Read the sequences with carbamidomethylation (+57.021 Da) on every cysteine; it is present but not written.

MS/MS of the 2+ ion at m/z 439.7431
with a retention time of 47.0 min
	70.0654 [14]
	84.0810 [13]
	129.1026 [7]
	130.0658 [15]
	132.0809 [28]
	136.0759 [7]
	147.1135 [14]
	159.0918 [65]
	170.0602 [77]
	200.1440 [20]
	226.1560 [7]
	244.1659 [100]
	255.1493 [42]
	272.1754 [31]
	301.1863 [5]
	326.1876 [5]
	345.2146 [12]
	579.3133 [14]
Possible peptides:
1) WLAYTPK [99%]
Mods: none
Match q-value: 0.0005
Neutral mass: 877.472 Da
Annotation: 244.17 y2; 159.09 imm. W; 272.18 a2; 147.11 y1; 70.07 imm. P; 579.31 y5; 84.08 imm. K-NH3; 345.21 y3; 226.16 y2-H2O; 129.10 y1-H2O; 136.08 imm. Y

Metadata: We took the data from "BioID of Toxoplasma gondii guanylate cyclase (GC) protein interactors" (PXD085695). The specimen is from Toxoplasma gondii RH. Sample conditions: strain: RH; material: tachyzoites (purified from human foreskin fibroblasts); treatment: biotin 160 µM; time: 18 h; medium: D10 medium on human foreskin fibroblasts; extract: streptavidin pull-down of biotinylated proteins, on-bead trypsin digest. The digest was prepared with trypsin. These spectra were measured on Q Exactive.